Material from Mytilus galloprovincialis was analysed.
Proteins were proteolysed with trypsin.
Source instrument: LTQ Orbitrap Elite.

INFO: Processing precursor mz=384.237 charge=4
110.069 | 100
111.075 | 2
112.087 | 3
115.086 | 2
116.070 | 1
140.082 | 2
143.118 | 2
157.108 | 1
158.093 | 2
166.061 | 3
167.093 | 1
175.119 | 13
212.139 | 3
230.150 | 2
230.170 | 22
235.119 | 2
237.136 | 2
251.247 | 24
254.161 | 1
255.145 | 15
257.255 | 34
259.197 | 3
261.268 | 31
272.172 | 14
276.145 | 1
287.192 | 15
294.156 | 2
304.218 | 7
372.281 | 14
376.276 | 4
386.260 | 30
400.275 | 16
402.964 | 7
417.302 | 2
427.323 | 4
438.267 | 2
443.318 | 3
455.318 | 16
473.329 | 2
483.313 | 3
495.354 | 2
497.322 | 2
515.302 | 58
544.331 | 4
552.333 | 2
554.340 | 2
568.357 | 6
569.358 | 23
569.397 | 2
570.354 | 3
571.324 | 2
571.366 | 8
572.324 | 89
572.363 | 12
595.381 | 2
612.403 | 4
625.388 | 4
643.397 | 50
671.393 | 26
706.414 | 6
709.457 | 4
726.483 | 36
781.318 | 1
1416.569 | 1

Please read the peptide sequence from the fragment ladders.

The uncharged mass of the precursor at m/z 384.237 (4+) is 1532.919 Da.

For the y series, read from the C-terminus and start from water plus a proton (19.018):
y1 175.119: +156.101 = R
y2 272.172: +97.053 = P
y4 726.483: +454.311 = perhaps K(+229.16) + P (order unknown)
What remains between the final y ion and the whole peptide (MH+)? 807.44 = an unresolved gap

b series | from N-terminus | start H+ (1.007):
b1 287.192: +286.185 = G with the terminal +229.16
b2 400.275: +113.083 = L/I
b3 515.302: +115.027 = maybe D
b4 572.324: +57.022 = G
b5 671.393: +99.069 = V

Across the two ladders, b 671.393 to the complement of y 726.483: 137.06 = H

Sequence with mass gaps: [TMT6plex]-GL[gap 115.027]GVH[gap 454.311]PR. Mass does not tell L from I, so L stands for either.

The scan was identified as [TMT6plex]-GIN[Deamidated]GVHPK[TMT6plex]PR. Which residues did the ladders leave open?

The gap of 115.027 is N[Deamidated], calculated 115.027.
The gap of 454.311 is PK[TMT6plex], calculated 454.311.
The whole peptide comes to 1532.919 Da, against 1532.919 measured.

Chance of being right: 99%
What each peak is: 175.119 y1 | 272.172 y2 | 726.483 y4 | 287.192 b1 | 400.275 b2 | 515.302 b3 | 572.324 b4 | 671.393 b5 | 157.108 y1-H2O | 158.093 y1-NH3 | 254.161 y2-H2O | 255.145 y2-NH3 | 612.403 y3-NH3 | 709.457 y4-NH3 | 259.197 a1 | 372.281 a2 | 544.331 a4 | 643.397 a5 | 235.119 internal HP | 237.136 internal VH | 294.156 internal GVH | 427.323 internal PK[TMT6plex]-CO | 455.318 internal PK[TMT6plex] | 110.069 H immonium | 112.087 R-NH3 immonium | 230.170 cleaved tag